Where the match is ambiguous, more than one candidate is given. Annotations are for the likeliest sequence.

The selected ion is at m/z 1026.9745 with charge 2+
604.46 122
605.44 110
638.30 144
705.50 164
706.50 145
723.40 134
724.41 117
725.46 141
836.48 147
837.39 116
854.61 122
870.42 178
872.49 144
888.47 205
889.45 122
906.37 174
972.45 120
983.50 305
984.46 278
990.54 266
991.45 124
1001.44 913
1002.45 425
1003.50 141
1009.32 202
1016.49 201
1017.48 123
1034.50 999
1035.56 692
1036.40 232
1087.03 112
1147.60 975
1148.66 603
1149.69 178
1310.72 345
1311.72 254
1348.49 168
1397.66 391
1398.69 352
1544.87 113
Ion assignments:
604.46,y5
705.50,y6 +T
836.48,y7 +M
1034.50,y9 +PT
1147.60,y10 +L
1310.72,y11 +Y
1397.66,y12 +S
1544.87,y13 +F
906.37,b7
1348.49,b11
1016.49,y9-18
638.30,b5-18
1001.44,b8-18
1002.45,b8-18 13C
1035.56,y9 13C
1148.66,y10 13C
1311.72,y11 13C
1398.69,y12 13C
Peptide candidates:
* MFETFSYLPTMTAEQTR [confident, 99%]
PTMs: none
Formula: C91H137N21O29S2
Monoisotopic mass: 2051.9332 Da
Precursor mass error: +0.6 ppm
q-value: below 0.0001
Neutral mass: 2051.934 Da
Order not fixed by the main ion series: M1-T4, P9-T10, A13-R17

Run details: Species in the dataset: Bathymodiolus thermophilus and Bathymodiolus azoricus. Recorded for this sample: material: gill tissue. Enzyme used for proteolysis: trypsin. Low-resolution MS/MS; allow 0.5 m/z on fragment masses.